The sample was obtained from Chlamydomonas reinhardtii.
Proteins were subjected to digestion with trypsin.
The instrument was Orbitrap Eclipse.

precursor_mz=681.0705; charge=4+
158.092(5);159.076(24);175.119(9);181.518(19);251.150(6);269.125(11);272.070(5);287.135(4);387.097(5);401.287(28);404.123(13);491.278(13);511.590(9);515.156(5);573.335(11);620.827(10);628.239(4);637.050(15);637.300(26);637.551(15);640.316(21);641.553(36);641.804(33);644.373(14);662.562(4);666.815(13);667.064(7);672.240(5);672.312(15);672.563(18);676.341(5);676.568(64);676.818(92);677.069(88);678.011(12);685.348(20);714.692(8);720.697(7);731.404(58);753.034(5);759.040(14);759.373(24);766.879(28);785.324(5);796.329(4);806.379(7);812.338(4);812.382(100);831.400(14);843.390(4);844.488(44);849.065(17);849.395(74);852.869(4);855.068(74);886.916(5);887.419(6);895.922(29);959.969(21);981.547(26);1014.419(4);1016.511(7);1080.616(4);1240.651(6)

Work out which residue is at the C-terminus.
Arginine, symbol R.

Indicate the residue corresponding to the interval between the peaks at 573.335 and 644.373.
The step is 71.038; alanine (A) has residue mass 71.037 and matches it.

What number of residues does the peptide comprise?
23 residues.

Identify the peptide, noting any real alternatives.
{"GTQC[Carbamidomethyl]DQIKEEYEC[Carbamidomethyl]VHLSAGDLLR": "near certain, 99%"}

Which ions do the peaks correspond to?
175.119: y1 | 401.287: y3 | 573.335: y5 | 644.373: y6 | 731.404: y7 | 844.488: y8 | 981.547: y9 | 491.278: y9^2+ | 1080.616: y10 | 1240.651: y11 | 620.827: y11^2+ | 685.348: y12^2+ | 766.879: y13^2+ | 511.590: y13^3+ | 831.400: y14^2+ | 895.922: y15^2+ | 959.969: y16^2+ | 640.316: y16^3+ | 1016.511: y17^2+ | 678.011: y17^3+ | 720.697: y18^3+ | 759.040: y19^3+ | 812.382: y20^3+ | 855.068: y21^3+ | 641.553: y21^4+ | 666.815: y22^4+ | 159.076: b2 | 287.135: b3 | 158.092: y1-17 | 676.341: y12-18^2+ | 886.916: y15-18^2+ | 269.125: b3-18 | 672.240: b6-18 | 785.324: b7-18 | 676.568: prec-18^4+ | 676.818: prec-17^4+ | 251.150: int(HL) | 404.123: int(QC[Carbamidomethyl]D) | 641.804: y21^4+ isotope | 667.064: y22^4+ isotope | 677.069: prec-17^4+ isotope | 759.373: y19^3+ isotope | 887.419: y15-18^2+ isotope